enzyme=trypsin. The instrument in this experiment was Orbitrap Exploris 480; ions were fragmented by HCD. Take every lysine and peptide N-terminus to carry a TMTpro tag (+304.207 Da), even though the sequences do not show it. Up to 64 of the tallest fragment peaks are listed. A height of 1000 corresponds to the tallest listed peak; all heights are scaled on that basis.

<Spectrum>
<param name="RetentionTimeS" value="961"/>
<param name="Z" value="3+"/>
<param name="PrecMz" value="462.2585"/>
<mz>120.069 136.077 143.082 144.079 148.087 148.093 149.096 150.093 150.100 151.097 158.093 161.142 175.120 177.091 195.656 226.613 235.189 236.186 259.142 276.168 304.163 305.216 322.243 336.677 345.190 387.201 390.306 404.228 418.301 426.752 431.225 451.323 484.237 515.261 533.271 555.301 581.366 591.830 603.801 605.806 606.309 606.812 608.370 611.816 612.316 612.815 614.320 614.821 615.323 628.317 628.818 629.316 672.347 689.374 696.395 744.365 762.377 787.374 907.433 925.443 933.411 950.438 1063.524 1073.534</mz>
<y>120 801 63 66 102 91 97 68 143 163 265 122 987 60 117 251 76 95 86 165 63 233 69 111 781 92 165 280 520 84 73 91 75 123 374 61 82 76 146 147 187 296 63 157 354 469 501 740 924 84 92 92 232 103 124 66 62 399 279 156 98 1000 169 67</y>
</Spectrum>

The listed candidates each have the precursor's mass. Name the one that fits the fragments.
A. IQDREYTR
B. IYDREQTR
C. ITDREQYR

Answer B: IYDREQTR.

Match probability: 0.99
Fragment ions: 175.120: y1 | 276.168: y2 | 404.228: y3 | 533.271: y4 | 689.374: y5 | 345.190: y5 2+ | 484.237: y7 2+ | 418.301: b1 | 581.366: b2 | 696.395: b3 | 426.752: b4 2+ | 555.301: b6 2+ | 158.093: y1-NH3 | 259.142: y2-NH3 | 387.201: y3-NH3 | 515.261: y4-H2O | 672.347: y5-NH3 | 336.677: y5-NH3 2+ | 787.374: y6-NH3 | 950.438: y7-NH3 | 390.306: a1 | 136.077: immonium Y | 305.216: tag ion